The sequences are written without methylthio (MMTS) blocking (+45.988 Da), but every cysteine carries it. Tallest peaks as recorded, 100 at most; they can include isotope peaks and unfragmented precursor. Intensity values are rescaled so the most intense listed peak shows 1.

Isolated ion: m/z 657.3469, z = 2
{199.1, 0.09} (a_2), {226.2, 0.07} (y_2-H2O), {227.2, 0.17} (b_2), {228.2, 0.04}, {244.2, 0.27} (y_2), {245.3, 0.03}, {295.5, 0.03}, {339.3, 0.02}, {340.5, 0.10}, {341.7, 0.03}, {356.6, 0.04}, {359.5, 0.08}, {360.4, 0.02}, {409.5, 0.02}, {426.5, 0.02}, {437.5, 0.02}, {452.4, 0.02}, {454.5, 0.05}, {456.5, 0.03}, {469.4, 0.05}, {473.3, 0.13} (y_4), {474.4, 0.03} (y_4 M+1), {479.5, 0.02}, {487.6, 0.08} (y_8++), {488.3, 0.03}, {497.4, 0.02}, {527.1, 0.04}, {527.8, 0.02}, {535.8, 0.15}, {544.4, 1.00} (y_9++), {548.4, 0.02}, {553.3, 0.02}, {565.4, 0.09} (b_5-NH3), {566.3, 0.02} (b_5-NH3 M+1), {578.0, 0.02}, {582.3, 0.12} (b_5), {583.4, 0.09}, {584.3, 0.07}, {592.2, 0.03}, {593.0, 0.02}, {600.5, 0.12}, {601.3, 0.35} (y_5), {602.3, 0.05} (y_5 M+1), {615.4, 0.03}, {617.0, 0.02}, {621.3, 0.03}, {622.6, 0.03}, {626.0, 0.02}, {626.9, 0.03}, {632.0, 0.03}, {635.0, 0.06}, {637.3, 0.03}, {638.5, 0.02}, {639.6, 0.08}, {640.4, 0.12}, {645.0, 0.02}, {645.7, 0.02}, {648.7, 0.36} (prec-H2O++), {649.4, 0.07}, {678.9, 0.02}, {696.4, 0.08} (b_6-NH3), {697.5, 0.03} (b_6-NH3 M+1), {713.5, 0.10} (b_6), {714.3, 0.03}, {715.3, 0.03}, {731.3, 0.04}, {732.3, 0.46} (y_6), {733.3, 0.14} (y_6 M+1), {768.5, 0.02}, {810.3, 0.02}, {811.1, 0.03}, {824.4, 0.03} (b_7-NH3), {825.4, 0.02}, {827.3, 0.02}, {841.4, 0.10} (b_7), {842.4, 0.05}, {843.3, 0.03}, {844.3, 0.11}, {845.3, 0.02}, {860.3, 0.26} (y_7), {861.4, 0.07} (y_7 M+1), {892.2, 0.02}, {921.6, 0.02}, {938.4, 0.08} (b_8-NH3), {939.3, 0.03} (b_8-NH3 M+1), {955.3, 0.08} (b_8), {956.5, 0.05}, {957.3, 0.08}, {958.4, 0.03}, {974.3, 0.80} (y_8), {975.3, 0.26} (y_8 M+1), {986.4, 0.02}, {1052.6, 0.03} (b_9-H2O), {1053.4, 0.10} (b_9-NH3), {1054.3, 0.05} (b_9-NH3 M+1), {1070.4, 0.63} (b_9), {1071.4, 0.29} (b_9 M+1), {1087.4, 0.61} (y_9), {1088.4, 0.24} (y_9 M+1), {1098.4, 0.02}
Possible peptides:
* IIINQMQNDPK, probability 99%
Molecular formula: C56H96N16O18S
Precursor mass error: -1.3 ppm
Intensity explained: 74%
Protein: Stress-induced-phosphoprotein 1 (BEMITA_LOCUS11563, A0A9P0CD75)
Location: 519-529
Neutral mass: 1312.679 Da
Residues the ladder does not order: P10-K11

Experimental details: Sample: Bemisia tabaci. Sample conditions: material: whole adult insects; medium: cotton seedlings. enzyme=trypsin. The data come from LTQ Orbitrap Velos. Fragment masses are of low resolution, good to about 0.5 m/z.